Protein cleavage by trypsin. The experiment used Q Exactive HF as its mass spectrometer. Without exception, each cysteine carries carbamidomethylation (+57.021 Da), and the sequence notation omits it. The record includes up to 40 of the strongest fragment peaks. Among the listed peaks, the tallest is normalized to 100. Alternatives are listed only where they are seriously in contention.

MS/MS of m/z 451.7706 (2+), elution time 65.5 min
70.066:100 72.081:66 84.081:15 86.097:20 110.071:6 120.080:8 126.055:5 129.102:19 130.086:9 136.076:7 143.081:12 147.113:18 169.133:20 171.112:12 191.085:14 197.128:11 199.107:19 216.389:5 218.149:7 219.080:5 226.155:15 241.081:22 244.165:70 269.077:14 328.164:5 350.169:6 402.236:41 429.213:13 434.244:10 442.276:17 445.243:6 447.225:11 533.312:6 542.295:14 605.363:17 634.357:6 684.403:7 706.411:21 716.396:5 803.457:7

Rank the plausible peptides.
VPTFTIPK, firm, 99%

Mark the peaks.
imm. P 70.066, y2 244.165, imm. V 72.081, y7++ 402.236, y6 706.411, a2 169.133, imm. L/I 86.097, int PT 199.107, y1-H2O 129.102, y1 147.113, y5 605.363, imm. K-NH3 84.081, y2-H2O 226.155, int PT-CO 171.112, b2 197.128, int PTFT 447.225, y1-NH3 130.086, imm. F 120.080, y7 803.457, int TFT 350.169, b4 445.243

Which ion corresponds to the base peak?
m/z: 70.066 | Ion: imm. P | Description: the immonium ion of proline

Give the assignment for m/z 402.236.
m/z 402.236 is y7++: the last 7 residues (PTFTIPK), charge 2+.

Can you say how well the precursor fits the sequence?
Referenced to the computed m/z of 451.7709, the error is -0.7 ppm.